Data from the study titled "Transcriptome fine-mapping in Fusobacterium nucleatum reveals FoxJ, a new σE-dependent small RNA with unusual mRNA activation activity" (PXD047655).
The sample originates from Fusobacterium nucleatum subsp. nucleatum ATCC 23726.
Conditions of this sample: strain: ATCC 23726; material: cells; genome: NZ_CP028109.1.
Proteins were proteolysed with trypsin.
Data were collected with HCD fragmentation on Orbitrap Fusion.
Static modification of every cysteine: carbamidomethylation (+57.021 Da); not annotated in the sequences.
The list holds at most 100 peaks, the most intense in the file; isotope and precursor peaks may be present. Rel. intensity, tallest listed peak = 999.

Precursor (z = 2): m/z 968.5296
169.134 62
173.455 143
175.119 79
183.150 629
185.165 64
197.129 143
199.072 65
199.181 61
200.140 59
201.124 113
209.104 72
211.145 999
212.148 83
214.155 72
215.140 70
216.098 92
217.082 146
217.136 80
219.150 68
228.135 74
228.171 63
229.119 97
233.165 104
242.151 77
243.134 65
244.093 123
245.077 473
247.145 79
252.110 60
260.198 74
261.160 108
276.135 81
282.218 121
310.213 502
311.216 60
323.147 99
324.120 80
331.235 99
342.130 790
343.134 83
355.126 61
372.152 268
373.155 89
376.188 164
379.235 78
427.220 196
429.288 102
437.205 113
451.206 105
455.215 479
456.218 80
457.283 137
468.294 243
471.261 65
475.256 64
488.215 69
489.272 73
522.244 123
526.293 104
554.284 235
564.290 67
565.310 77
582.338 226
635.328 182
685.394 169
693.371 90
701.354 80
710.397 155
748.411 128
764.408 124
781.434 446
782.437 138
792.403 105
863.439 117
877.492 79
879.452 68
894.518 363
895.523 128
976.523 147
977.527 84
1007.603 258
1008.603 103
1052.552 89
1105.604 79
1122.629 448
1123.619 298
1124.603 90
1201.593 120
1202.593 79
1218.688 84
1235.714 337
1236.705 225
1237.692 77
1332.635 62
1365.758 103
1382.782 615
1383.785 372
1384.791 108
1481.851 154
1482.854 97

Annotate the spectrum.
260.198 y2 +LK
331.235 y3 +A
468.294 y4 +H
582.338 y5 +N
710.397 y6 +Q
781.434 y7 +A
894.518 y8 +I
1007.603 y9 +I
1122.629 y10 +D
1235.714 y11 +L
1382.782 y12 +F
1481.851 y13 +V
245.077 b2 +DE
342.130 b3 +P
455.215 b4 +L
554.284 b5 +V
701.354 b6 +F
565.310 y5-NH3
693.371 y6-NH3
764.408 y7-NH3
877.492 y8-NH3
1105.604 y10-NH3
1218.688 y11-NH3
1365.758 y12-NH3
324.120 b3-H2O
437.205 b4-H2O
217.082 a2
427.220 a4
526.293 a5
183.150 internal PL-CO
201.124 internal LD-CO
209.104 internal HA
211.145 internal PL
219.150 internal VF-CO
229.119 internal LD
233.165 internal FL-CO
247.145 internal VF
252.110 internal NH
261.160 internal FL
310.213 internal PLV
323.147 internal NHA
376.188 internal FLD
451.206 internal AQNH
457.283 internal PLVF
475.256 internal VFLD
489.272 internal FLDI
685.394 internal PLVFLD
212.148 internal PL iso1
311.216 internal PLV iso1
343.134 b3 iso1
456.218 b4 iso1
782.437 y7 iso1
895.523 y8 iso1
1008.603 y9 iso1
1383.785 y12 iso1
1384.791 y12 iso2
1482.854 y13 iso1

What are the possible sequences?
DEPLVFLDIIAQNHALK, confident, 99%

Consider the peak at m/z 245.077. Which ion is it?
You are looking at b2 at m/z 245.077, which corresponds to the first 2 residues (DE), charge 1+.

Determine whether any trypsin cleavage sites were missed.
Count: 0.

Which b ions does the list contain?
b2, b3, b4, b5 and b6.

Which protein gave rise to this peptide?
Cupin domain protein (pmi, D5RFS1), residues 136 to 152.